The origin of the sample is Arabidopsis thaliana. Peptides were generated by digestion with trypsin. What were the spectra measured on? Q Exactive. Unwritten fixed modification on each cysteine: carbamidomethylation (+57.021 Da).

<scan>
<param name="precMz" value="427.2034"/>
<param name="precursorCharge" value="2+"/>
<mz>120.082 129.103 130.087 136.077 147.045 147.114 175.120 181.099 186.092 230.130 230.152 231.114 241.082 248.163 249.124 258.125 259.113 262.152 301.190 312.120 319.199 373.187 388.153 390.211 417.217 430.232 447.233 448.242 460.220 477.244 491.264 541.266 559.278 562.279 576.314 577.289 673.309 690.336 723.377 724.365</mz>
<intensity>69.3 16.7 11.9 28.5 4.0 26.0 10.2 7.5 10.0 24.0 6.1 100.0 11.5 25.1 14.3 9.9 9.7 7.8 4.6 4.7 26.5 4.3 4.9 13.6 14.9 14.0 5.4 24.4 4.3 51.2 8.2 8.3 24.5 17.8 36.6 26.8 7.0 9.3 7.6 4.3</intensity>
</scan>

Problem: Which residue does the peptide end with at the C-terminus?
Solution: Residue: lysine (K).

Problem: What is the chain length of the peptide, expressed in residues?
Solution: 7 residues long.

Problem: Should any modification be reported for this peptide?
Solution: No, nothing to report.

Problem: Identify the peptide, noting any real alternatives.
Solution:
#1 EFEEATK | 0.99

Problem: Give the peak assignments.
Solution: 147.114 y1, 248.163 y2, 319.199 y3, 448.242 y4, 577.289 y5, 724.365 y6, 129.103 y1-H2O, 130.087 y1-NH3, 230.152 y2-H2O, 301.190 y3-H2O, 430.232 y4-H2O, 559.278 y5-H2O, 259.113 b2-H2O, 388.153 b3-H2O, 249.124 a2, 120.082 Imm-F

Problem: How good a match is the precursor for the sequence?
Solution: With a calculated m/z of 427.2005, the error comes to +6.7 ppm.